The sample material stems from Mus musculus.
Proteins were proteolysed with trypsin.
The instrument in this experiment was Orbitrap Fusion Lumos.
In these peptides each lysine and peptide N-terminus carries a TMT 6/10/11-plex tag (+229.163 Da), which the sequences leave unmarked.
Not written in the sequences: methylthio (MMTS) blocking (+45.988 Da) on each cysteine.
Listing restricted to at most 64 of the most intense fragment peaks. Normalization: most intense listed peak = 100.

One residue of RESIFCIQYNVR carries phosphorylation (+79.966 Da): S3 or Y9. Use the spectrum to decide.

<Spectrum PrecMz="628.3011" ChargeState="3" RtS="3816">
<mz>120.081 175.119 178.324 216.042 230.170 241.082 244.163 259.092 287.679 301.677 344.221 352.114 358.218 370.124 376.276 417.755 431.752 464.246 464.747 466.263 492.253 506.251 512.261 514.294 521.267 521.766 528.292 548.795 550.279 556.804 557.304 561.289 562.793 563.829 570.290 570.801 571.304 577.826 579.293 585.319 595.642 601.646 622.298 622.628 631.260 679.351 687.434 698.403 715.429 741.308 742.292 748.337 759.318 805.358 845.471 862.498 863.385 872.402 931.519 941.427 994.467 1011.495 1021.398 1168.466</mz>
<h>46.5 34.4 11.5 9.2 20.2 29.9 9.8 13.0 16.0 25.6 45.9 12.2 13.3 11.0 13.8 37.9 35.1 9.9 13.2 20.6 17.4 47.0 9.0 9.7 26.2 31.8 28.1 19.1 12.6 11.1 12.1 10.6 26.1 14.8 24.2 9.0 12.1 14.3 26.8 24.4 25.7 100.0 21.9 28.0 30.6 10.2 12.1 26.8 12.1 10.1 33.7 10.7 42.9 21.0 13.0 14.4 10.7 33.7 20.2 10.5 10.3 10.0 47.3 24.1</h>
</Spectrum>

Localized to Y9: RESIFCIQY[Phospho]NVR. Localization to Y9 is in line with b6(2+) at 506.251, y5 at 759.318 and y7 at 1021.398; localization to S3 is not.

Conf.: 0.99
Fragment ions: 120.081 is immonium F | 175.119 is y1 | 216.042 is immonium Y(ph) | 230.170 is intact tag | 301.677 is b3(2+) | 358.218 is b4(2+) | 431.752 is b5(2+) | 506.251 is b6(2+) | 562.793 is b7(2+) | 585.319 is b3-NH3 | 595.642 is p-H3PO4(3+) | 622.298 is p-H2O(3+) | 622.628 is p-NH3(3+) | 631.260 is y4 | 687.434 is a4 | 698.403 is b4-NH3 | 715.429 is b4 | 742.292 is y5-NH3 | 748.337 is b9(2+) | 759.318 is y5 | 805.358 is b10(2+) | 845.471 is b5-NH3 | 862.498 is b5 | 872.402 is y6 | 994.467 is b6-NH3 | 1011.495 is b6 | 1021.398 is y7 | 1168.466 is y8